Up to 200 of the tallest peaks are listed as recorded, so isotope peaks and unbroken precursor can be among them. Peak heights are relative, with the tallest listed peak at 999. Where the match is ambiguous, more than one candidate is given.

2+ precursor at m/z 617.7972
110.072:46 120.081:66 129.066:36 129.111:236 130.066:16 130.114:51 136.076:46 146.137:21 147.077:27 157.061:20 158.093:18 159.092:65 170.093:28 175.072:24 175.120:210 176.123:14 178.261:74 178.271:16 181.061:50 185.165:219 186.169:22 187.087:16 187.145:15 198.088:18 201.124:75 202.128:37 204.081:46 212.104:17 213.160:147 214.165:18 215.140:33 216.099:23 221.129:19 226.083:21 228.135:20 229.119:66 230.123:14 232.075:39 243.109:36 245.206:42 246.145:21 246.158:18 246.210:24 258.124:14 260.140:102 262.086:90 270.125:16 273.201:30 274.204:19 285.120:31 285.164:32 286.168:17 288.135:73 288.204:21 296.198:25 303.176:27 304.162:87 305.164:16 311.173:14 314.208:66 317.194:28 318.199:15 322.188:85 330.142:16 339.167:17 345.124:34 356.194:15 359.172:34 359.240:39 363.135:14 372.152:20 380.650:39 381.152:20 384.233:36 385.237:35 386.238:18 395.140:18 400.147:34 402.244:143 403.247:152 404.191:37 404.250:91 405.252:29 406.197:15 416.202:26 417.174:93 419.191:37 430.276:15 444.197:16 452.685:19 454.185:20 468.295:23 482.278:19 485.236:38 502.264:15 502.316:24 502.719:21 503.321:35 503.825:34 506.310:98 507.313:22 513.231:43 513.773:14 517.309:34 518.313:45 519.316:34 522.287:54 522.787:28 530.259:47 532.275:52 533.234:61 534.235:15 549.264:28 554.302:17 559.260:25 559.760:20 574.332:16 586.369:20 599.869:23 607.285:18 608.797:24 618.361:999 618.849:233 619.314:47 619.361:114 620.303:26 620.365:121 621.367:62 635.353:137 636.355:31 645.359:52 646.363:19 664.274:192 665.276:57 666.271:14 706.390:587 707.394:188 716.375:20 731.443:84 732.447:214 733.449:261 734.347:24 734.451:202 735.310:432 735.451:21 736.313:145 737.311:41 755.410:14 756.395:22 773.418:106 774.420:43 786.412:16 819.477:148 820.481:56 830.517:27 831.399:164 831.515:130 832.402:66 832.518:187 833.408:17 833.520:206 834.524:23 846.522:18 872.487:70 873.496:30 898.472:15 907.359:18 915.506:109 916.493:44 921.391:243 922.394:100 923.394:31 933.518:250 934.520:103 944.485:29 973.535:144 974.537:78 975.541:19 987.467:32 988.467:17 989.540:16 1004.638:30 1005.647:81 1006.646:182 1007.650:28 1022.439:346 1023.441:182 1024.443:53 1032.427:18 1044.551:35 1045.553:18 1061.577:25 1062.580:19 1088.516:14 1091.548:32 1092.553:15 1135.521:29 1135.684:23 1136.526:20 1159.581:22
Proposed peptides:
  VLTWAMENDR (0.99)
Theoretical neutral mass: 1233.5812 Da
Precursor error: -1.1 ppm
Explained intensity: 23%
Bond coverage: 8 of 9
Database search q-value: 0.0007
From protein: Glutamate--tRNA ligase (gltX, Q2K425)
Position in protein: 345-354
Species: Rhizobium etli
Observed mass: 1233.580 Da
Order taken from the database: N8-D9
Assignments: y(6) 735.310, y(8) 1022.439, y(7) 921.391, a(2) 185.165, y(1) 175.120, y(5) 664.274, y(8)+i 1023.441, b(2) 213.160, y(6)+i 736.313, y(7)+i 922.394, b(3) 314.208, imm(W) 159.092, y(4) 533.234, y(5)+i 665.276, y(8)+2i 1024.443, y(6)+2i 737.311, y(3) 404.191, TWA internal 359.172, y(7)+2i 923.394, y(9) 1135.521, y(9)-H2O(2+) 559.260, b(3)-H2O 296.198, prec-H2O(2+) 608.797, a(2)+i 186.169, y(8)-H2O(2+) 502.719, y(9)-H2O(2+)+i 559.760, y(9)+i 1136.526, b(4)-H2O 482.278, y(7)-NH3(2+) 452.685, b(2)+i 214.165, y(1)-NH3 158.093, y(4)+i 534.235, y(1)+i 176.123
Probable co-eluting peptide: SSQNIAEFAIR (2+), giving b(2) 175.072, y(2) 288.204, y(3) 359.240, b(4) 417.174, y(4) 506.310, b(5) 530.259, y(5) 635.353, y(6) 706.390, y(7) 819.477, y(8) 933.518, y(9) 1061.577

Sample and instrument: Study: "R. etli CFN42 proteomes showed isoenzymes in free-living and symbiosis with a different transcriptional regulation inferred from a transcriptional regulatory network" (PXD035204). Sample source (organism): Rhizobium etli CFN 42. Recorded for this sample: strain: CFN42; material: free-living cells; setting: free-living culture; time: 6 h growth; medium: minimal medium with ammonium chloride and succinate. Proteins were cut into peptides with trypsin. MS instrument: LTQ | fragmentation: HCD.